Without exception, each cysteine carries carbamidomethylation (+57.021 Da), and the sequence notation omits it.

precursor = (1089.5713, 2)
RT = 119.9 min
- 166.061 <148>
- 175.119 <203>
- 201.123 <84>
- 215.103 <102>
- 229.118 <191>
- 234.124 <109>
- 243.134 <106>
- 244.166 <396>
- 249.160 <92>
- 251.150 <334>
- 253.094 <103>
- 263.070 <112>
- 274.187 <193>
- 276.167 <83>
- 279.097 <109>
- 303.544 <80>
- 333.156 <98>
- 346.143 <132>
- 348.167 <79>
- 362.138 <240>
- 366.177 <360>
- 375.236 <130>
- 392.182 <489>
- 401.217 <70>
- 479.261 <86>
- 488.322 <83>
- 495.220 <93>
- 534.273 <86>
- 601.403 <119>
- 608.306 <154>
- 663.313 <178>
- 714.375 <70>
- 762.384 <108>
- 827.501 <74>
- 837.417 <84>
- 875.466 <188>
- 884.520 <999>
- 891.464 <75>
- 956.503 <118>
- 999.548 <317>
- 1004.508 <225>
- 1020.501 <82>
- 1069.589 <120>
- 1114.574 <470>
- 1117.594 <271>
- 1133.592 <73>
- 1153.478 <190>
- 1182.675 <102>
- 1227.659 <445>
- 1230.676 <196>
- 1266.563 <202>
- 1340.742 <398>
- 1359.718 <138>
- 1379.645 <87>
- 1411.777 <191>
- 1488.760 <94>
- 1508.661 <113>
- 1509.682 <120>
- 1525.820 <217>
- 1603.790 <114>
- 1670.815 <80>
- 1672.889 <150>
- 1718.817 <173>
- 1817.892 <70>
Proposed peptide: IHDLEWDDELLELLTVPK
Certainty: 98%
Modifications: none | Elemental formula: C100H156N22O32 | Precursor error: +1.1 ppm | Intensity explained: 17% | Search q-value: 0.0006 | Source protein: Glycerol kinase (glpK, P63741) | Residues: 193-210 | Taxon: Staphylococcus aureus | Neutral mass: 2177.128 Da | Specificity: one end was not made by the enzyme | Order not shown by the fragments: I1-H2, W6-E9, E12-V16, P17-K18
Fragment annotation:
y2: 244.166
b2: 251.150
b3-H2O: 348.167
b3: 366.177
b4: 479.261
b5: 608.306
b9: 1153.478
b10: 1266.563
b11: 1379.645
b15-H2O: 1817.892
Apparently also in the isolation window: IDYLFNALIDDGPELIVTR (2+), giving y1 175.119, b2 229.118, y2 276.167, y3 375.236, b3 392.182, y4 488.322, y5 601.403, y7 827.501, b7 837.417, y8 884.520, y9 999.548, y10 1114.574, y11 1227.659, y12 1340.742, y13 1411.777, y14 1525.820, y15 1672.889

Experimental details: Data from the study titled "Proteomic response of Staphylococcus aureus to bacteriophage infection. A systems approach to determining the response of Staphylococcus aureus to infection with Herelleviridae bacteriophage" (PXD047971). Sample from Staphylococcus aureus. Experimental condition: strain: SA191REV (sequence type 239); material: cells; medium: LB. Enzymatic digestion was performed using trypsin. Spectra from Q Exactive HF.